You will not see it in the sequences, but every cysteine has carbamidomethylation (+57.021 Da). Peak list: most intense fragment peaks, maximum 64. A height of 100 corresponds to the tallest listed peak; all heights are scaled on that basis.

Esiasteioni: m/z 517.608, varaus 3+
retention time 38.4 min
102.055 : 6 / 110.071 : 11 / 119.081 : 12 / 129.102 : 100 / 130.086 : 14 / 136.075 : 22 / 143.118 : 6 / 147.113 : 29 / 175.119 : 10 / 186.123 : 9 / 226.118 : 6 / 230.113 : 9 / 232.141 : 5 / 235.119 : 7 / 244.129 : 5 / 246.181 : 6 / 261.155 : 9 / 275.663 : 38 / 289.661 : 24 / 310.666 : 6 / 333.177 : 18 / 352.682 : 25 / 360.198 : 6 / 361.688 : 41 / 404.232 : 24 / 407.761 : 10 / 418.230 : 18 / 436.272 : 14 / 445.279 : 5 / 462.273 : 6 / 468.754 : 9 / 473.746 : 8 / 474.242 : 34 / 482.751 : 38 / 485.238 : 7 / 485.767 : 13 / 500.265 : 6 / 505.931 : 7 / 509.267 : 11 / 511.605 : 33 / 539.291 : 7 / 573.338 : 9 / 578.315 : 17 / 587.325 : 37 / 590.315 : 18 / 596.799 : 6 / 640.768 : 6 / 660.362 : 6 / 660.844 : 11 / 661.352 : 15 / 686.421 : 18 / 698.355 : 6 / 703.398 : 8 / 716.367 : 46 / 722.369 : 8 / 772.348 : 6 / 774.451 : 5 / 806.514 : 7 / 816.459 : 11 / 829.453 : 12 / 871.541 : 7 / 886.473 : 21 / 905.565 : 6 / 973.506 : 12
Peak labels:
y1	175.119
y2	232.141
y3	360.198
y4	474.242
y5	587.325
y6	716.367
y7	829.453
y8	886.473
y9	973.506
b6	578.315
b6++	289.661
b7++	333.177
b8	722.369
b8++	361.688
b9++	418.230
b10++	482.751
b11++	539.291
y6-H2O	698.355
b8-H2O++	352.682
b10-H2O++	473.746
a2	143.118
parent-H2O+++	511.605
internal EINQ	485.238
Imm-E	102.055
Imm-H	110.071
Rank 1: GLRGGHSGLEINQGR - 99%
Modified residues: none
Matched intensity: 47%
Neutral mass: 1549.802 Da
Order not fixed by the main ion series: G1-H6

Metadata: enzyme=trypsin. The measurements used Orbitrap Exploris 480 as the mass spectrometer and HCD for fragmentation.